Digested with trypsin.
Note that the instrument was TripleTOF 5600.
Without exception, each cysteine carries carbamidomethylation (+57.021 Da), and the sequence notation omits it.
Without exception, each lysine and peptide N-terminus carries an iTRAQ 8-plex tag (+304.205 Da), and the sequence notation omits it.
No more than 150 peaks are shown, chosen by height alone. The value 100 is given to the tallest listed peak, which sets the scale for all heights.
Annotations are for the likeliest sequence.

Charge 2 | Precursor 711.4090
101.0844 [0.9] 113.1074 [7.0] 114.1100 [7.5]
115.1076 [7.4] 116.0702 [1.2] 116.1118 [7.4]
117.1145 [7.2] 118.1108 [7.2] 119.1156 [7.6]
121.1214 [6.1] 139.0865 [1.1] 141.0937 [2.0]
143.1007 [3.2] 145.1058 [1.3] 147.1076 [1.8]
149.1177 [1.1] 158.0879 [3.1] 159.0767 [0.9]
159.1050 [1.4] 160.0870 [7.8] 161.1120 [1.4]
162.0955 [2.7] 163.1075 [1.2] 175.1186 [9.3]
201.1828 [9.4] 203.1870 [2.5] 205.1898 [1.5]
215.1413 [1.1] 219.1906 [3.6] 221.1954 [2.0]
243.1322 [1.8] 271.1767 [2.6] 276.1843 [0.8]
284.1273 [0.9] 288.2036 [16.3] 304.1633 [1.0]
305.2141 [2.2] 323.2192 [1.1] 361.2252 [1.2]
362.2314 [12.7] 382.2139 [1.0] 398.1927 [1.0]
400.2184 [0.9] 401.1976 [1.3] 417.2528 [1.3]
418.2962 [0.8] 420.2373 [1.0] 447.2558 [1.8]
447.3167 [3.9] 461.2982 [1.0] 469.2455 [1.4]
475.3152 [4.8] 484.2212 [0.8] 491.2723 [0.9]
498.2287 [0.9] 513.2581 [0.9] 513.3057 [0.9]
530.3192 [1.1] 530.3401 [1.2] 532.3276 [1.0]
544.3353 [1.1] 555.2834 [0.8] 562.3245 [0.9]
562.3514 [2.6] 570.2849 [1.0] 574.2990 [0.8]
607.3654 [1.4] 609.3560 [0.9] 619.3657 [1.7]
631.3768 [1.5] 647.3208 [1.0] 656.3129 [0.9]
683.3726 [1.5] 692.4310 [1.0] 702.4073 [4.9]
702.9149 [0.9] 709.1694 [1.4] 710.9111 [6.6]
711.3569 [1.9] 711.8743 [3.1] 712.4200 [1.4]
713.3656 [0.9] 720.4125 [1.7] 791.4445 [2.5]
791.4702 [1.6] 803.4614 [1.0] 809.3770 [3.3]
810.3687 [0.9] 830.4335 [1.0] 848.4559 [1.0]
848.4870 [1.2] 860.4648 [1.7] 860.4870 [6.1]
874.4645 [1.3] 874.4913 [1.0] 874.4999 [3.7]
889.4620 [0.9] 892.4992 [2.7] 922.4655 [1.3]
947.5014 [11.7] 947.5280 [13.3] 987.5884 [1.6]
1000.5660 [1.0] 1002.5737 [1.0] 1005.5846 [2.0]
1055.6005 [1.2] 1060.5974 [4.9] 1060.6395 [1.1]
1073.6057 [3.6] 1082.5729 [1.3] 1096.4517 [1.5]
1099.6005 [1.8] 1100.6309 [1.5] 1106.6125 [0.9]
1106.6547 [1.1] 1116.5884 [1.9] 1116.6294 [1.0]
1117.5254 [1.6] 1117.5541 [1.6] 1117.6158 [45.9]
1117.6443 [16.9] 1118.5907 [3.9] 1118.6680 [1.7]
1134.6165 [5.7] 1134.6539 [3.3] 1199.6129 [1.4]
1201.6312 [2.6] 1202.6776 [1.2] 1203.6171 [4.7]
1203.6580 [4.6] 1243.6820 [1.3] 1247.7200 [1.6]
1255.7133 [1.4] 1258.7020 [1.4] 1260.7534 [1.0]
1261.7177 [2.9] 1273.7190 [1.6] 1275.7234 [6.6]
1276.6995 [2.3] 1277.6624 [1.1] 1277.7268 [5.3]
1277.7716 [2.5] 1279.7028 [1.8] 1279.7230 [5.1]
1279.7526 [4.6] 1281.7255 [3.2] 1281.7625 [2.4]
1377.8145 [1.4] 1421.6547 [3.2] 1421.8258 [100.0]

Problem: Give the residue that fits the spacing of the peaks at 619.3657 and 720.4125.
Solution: The difference is 101.0468, which corresponds to threonine (T), residue mass 101.0477.

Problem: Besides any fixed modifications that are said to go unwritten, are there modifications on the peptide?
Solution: None.

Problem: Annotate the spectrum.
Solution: 113.11 tag reporter; 114.11 tag reporter; 115.11 tag reporter; 116.11 tag reporter; 117.11 tag reporter; 118.11 tag reporter; 119.12 tag reporter; 121.12 tag reporter; 175.12 y_1; 271.18 y_2-NH3; 288.20 y_2; 305.21 cleaved tag; 362.23 b_1; 400.22 y_3-NH3; 417.25 y_3; 447.32 a_2; 475.32 b_2; 513.31 y_4-NH3; 530.34 y_4; 544.34 b_3-H2O; 562.35 b_3; 619.37 b_4; 631.38 y_5; 702.41 y_6; 720.41 b_5; 791.44 b_6; 803.46 y_7; 860.49 y_8; 874.50 b_7-H2O; 892.50 b_7; 947.53 y_9; 987.59 b_8-H2O; 1005.58 b_8; 1060.60 y_10; 1116.63 b_9-H2O; 1134.62 b_9; 1247.72 b_10; 1421.83 p

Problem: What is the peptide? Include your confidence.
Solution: GLSGTATLELR (prob. 0.99)

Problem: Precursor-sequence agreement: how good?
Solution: Error -11.1 ppm vs. calculated m/z 711.4169.

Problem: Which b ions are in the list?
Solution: b1, b2, b3, b4, b5, b6, b7, b8, b9 and b10.

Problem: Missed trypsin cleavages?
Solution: No.

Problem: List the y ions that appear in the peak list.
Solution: y1, y2, y3, y4, y5, y6, y7, y8, y9 and y10.